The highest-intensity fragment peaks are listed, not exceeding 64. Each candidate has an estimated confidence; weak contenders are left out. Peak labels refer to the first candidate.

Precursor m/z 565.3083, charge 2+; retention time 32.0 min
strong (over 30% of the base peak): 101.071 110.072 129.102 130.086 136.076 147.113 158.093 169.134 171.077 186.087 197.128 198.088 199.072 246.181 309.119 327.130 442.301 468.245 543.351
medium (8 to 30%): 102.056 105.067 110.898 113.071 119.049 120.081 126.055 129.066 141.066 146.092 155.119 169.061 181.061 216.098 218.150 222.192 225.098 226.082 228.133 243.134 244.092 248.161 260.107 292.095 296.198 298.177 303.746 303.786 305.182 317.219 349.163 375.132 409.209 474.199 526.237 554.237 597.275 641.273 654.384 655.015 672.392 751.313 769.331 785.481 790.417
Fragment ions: immonium Q = 101.071; y1-H2O = 129.102; y1 = 147.113; y4 = 442.301; b3-H2O = 327.130; y1-NH3 = 130.086; y2 = 246.181; y5 = 543.351; b2-H2O = 199.072; y7 = 785.481; y6 = 672.392; a1 = 102.056; internal PVV = 296.198; y6-H2O = 654.384; internal TPV = 298.177
Plausible peptides:
1. ESQLETPVVK: 99%
Molecular formula: C49H84N12O18; Calculated monoisotopic mass: 1128.6027 Da; Error: -0.5 ppm; Bonds covered: 6 of 9; Protein's organism: Drosophila melanogaster; Measured neutral mass: 1128.602 Da

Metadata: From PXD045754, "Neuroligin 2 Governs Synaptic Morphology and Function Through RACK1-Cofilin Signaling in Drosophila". The sample was obtained from Drosophila melanogaster. Sample details: extract: affinity pull-down. Digested with trypsin. Fragmentation: HCD; instrument: Q Exactive.